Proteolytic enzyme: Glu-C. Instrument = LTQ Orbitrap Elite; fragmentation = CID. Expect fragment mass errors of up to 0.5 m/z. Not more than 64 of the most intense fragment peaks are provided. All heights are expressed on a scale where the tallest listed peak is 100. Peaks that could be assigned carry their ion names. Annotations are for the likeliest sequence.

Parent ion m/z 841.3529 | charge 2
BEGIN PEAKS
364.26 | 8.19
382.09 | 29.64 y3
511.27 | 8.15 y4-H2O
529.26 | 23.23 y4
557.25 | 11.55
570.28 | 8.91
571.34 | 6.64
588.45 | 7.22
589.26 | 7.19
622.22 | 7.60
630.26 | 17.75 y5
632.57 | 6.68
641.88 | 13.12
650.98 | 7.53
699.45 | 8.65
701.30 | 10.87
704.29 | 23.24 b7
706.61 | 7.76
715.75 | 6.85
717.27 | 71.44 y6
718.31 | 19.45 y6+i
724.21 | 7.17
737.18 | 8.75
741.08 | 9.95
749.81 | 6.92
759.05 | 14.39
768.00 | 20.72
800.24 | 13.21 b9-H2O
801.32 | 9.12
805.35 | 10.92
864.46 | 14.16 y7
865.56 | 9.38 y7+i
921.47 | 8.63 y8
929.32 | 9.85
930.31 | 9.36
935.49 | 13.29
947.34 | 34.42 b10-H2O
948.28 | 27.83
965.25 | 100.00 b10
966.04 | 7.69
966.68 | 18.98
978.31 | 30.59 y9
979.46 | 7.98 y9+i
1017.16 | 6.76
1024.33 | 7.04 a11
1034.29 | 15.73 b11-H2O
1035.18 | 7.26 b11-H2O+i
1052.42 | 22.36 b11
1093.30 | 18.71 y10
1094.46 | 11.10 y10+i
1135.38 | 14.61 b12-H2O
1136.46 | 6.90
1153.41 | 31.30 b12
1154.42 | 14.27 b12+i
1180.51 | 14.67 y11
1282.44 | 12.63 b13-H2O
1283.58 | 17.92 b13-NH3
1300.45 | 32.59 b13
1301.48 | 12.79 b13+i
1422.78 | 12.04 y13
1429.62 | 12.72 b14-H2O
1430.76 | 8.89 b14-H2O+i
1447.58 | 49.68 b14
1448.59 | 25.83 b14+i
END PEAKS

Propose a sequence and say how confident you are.
TASQNSDGGFSTFFSE
Match probability: 99%
Runners-up: none

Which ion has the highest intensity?
Identity of m/z 965.25: b10 - the first 10 residues (TASQNSDGGF), charge 1+.

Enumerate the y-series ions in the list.
y3, y4, y5, y6, y7, y8, y9, y10, y11 and y13.

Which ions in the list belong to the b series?
b7, b10, b11, b12, b13 and b14.

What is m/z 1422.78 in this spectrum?
m/z 1422.78 is assigned as y13, that is, the last 13 residues (QNSDGGFSTFFSE), charge 1+.